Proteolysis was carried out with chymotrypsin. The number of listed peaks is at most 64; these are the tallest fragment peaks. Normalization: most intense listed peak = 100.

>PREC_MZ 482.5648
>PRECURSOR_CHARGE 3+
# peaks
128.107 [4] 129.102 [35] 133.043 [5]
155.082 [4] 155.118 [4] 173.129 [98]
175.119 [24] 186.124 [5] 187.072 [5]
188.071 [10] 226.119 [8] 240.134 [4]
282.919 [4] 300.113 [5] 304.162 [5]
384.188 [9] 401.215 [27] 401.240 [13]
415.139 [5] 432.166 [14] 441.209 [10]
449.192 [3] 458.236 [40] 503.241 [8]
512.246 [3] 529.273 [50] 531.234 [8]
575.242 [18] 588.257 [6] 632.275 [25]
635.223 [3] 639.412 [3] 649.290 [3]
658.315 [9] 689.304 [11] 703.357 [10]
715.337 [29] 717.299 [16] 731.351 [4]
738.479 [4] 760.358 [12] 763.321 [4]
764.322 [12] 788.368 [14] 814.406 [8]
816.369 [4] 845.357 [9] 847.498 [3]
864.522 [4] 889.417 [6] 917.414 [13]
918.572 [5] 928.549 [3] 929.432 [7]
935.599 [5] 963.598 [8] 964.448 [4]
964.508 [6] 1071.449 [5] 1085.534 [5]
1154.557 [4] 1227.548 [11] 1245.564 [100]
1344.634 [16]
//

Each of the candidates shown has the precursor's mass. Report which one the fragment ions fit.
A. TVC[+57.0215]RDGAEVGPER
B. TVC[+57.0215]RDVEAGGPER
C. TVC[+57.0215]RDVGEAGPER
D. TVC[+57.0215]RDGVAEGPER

C fits best. Counting the matched b and y ions gives 11 for A, 12 for B, 15 for C and 13 for D.

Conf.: firm, 99%
Ion assignments: 133.043 -> Imm-C(cam), 155.082 -> internal GP, 173.129 -> a2, 175.119 -> y1, 187.072 -> internal GE, 226.119 -> internal AGP, 304.162 -> y2, 384.188 -> y3-NH3, 401.215 -> y3, 432.166 -> internal C[+57.0215]RD, 441.209 -> y4-NH3, 458.236 -> y4, 512.246 -> y5-NH3, 529.273 -> y5, 531.234 -> internal VC[+57.0215]RD, 658.315 -> y6, 703.357 -> a6, 715.337 -> y7, 731.351 -> b6, 788.368 -> b7, 814.406 -> y8, 889.417 -> a8, 917.414 -> b8, 929.432 -> y9, 1085.534 -> y10, 1227.548 -> y11-H2O, 1245.564 -> y11, 1344.634 -> y12